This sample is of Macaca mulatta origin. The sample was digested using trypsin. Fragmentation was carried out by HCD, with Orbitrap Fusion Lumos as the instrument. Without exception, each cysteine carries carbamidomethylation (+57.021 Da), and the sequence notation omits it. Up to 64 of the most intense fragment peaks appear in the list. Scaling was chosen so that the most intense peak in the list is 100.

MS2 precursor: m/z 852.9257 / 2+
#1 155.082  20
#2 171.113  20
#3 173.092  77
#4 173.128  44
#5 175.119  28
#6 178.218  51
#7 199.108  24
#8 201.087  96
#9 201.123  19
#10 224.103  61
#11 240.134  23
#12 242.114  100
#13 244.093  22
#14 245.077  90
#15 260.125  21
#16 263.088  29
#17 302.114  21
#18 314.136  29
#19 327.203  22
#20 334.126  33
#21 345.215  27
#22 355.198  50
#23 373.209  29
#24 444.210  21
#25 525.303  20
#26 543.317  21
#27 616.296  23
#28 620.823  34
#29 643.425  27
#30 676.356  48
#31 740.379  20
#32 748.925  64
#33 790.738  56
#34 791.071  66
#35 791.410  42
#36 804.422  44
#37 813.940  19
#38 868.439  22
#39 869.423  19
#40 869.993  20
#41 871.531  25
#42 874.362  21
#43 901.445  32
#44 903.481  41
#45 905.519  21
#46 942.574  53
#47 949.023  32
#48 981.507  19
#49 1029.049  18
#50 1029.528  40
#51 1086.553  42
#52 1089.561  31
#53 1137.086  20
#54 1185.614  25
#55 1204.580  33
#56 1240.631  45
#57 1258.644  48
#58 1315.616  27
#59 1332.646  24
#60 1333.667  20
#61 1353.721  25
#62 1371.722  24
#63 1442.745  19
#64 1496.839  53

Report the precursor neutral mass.
Using (m/z − 1.00728) × 2, the mass is 1703.837 Da.

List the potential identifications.
ATSIQDWVQKTIAEN[Deamidated] (prob. 99%)

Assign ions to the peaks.
b(2)-18 155.082, b(2) 173.092, SI-28 internal 173.128, AE internal 201.087, SI internal 201.123, b(3)-18 242.114, QD internal 244.093, y(2)-18 245.077, b(3) 260.125, y(2) 263.088, DW internal 302.114, y(3) 334.126, a(4) 345.215, b(4)-18 355.198, b(4) 373.209, SIQD internal 444.210, b(6) 616.296, b(11)-18^2 620.823, y(6) 676.356, b(8) 901.445, y(8) 903.481, y(9) 1089.561, y(10) 1204.580, b(11)-18 1240.631, b(11) 1258.644, y(11)-17 1315.616, y(11) 1332.646, b(12)-18 1353.721, b(12) 1371.722